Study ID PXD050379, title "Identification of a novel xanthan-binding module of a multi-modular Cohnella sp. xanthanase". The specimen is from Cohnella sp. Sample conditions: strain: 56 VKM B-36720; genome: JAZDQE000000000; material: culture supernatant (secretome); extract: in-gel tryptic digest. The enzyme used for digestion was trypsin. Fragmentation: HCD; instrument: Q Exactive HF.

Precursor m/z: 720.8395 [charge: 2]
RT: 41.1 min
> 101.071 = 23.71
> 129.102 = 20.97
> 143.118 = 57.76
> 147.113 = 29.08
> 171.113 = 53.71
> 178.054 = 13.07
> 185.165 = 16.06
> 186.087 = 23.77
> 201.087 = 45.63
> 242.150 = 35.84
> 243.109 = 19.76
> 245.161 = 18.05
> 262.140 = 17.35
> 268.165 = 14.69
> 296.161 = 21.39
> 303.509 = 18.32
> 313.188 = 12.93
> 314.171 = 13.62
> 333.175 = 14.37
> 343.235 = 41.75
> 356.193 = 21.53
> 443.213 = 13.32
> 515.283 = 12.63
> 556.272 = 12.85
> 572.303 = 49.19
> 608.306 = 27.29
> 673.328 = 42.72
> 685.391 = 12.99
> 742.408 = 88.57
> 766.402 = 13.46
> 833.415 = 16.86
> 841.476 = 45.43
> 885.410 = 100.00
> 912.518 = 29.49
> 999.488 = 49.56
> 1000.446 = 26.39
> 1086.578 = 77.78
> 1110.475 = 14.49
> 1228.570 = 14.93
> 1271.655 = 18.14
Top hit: EALQNPDGPWADK
Estimated confidence: 99%
Not ruled out: none
PTMs: none
Mass error: -2.5 ppm
Backbone bonds with an ion: 7 of 12
From protein: Elongation factor Tu (tuf, A0ABT6T976)
Residues: 177-189
Measured neutral mass: 1439.664 Da
Peak annotations: 101.071 [imm. Q]; 129.102 [y1-H2O]; 147.113 [y1]; 201.087 [b2]; 262.140 [y2]; 296.161 [b3-H2O]; 313.188 [internal-ALQ]; 314.171 [b3]; 333.175 [y3]; 443.213 [y8++]; 556.272 [b5]; 673.328 [y6]; 885.410 [y8]; 1110.475 [y10-NH3]
Likely co-fragmented peptide: GIGQSSAVGIGGDPVK [z=2] - 171.113 [b2]; 343.235 [y3]; 356.193 [b4]; 515.283 [y5]; 572.303 [y6]; 685.391 [y7]; 742.408 [y8]; 841.476 [y9]; 912.518 [y10]; 1086.578 [y12]; 1271.655 [y14]